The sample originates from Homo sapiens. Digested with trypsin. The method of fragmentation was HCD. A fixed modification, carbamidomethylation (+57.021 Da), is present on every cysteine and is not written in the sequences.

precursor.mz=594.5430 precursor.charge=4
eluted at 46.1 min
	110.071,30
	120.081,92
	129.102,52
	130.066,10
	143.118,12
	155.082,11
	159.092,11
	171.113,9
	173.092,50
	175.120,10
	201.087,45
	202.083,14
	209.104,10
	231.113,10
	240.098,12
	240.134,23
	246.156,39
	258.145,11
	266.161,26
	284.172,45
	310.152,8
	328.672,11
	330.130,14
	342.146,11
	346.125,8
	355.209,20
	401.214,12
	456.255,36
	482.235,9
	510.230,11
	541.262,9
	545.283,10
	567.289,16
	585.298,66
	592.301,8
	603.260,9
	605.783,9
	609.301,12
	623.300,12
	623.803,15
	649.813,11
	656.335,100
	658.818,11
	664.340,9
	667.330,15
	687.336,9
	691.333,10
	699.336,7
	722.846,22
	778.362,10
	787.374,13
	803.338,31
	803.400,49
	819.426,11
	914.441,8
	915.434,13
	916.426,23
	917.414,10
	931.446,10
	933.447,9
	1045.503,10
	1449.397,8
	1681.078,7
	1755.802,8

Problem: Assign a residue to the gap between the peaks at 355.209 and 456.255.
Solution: Observed difference: 101.046. Matching residue: threonine (T). Residue mass: 101.048.

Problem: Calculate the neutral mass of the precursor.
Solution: Neutral mass = 4 × (m/z − 1.00728) = 2374.143 Da.

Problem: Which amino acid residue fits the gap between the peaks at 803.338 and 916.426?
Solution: Observed 113.088, residue mass 113.084, matched to leucine or isoleucine (L/I).

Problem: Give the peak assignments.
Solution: 284.172: y2; 355.209: y3; 456.255: y4; 585.298: y5; 656.335: y6; 328.672: y6 2+; 803.400: y7; 609.301: y11 2+; 201.087: b2; 330.130: b3; 803.338: b7; 916.426: b8; 623.300: b11 2+; 658.818: b12 2+; 722.846: b13 2+; 482.235: b13 3+; 129.102: y1-H2O; 266.161: y2-H2O; 567.289: y5-H2O; 914.441: y8-NH3; 541.262: b5-H2O; 649.813: b12-H2O 2+; 778.362: b14-NH3 2+; 173.092: a2; 202.083: int. NS; 209.104: int. AH; 240.134: int. EK-H2O; 258.145: int. EK; 310.152: int. TAH; 346.125: int. TED; 401.214: int. KNSA; 110.071: Imm-H; 120.081: Imm-F; 623.803: b11 2+ iso1

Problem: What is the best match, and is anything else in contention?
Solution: AEEKTEDLKNSAQQFAETAHK
Estimated probability: 99%